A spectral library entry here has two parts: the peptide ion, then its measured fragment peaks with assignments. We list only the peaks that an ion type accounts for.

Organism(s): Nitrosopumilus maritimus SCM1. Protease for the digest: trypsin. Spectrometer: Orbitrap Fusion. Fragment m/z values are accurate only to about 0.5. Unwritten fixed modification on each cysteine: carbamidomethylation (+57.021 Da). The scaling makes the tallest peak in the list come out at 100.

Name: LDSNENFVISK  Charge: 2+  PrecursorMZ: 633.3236
129.13 14 y(1)-H2O;
147.15 22 y(1);
201.16 57 a(2);
216.18 10 y(2)-H2O;
229.14 61 b(2);
234.19 100 y(2);
298.20 5 b(3)-H2O;
316.20 9 b(3);
347.31 53 y(3);
412.22 4 b(4)-H2O;
413.14 7 b(4)-NH3;
446.34 36 y(4);
447.35 5 y(4) M+1;
541.31 5 b(5)-H2O;
542.24 8 b(5)-NH3;
559.33 9 b(5);
593.44 32 y(5);
594.46 11 y(5) M+1;
624.38 9 parent-H2O²⁺;
656.38 10 b(6)-NH3;
657.24 5 b(6)-NH3 M+1;
673.29 6 b(6);
707.45 48 y(6);
708.47 17 y(6) M+1;
803.36 6 b(7)-NH3;
818.51 9 y(7)-H2O;
820.39 6 b(7);
836.55 32 y(7);
837.51 18 y(7) M+1;
902.43 9 b(8)-NH3;
919.49 6 b(8);
933.50 6 y(8)-NH3;
950.55 25 y(8);
951.57 13 y(8) M+1;
1019.61 5 y(9)-H2O;
1020.58 9 y(9)-NH3;
1021.56 6 y(9)-NH3 M+1;
1037.62 77 y(9);
1038.60 59 y(9) M+1;
1134.59 8 y(10)-H2O;
1135.60 14 y(10)-NH3;
1136.65 6 y(10)-NH3 M+1;
1152.63 51 y(10);
1153.64 41 y(10) M+1
Reliability: 99%

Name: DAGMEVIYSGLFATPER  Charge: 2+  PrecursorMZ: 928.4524
169.11 9 b(2)-H2O;
175.11 12 y(1);
244.11 22 b(3);
347.20 9 a(4);
375.16 14 b(4);
401.24 25 y(3);
486.21 13 b(5)-H2O;
502.33 26 y(4);
503.32 7 y(4) M+1;
504.23 27 b(5);
505.20 7 b(5) M+1;
555.27 7 y(5)-H2O;
573.37 17 y(5);
585.29 13 b(6)-H2O;
603.29 31 b(6);
604.24 7 b(6) M+1;
716.40 12 b(7);
720.40 20 y(6);
721.38 8 y(6) M+1;
879.43 9 b(8);
890.49 27 y(8);
891.48 15 y(8) M+1;
977.55 54 y(9);
978.56 16 y(9) M+1;
1140.61 100 y(10);
1141.61 29 y(10) M+1;
1253.69 75 y(11);
1254.70 37 y(11) M+1;
1352.74 30 y(12);
1353.75 15 y(12) M+1;
1481.74 19 y(13)
Reliability: 99%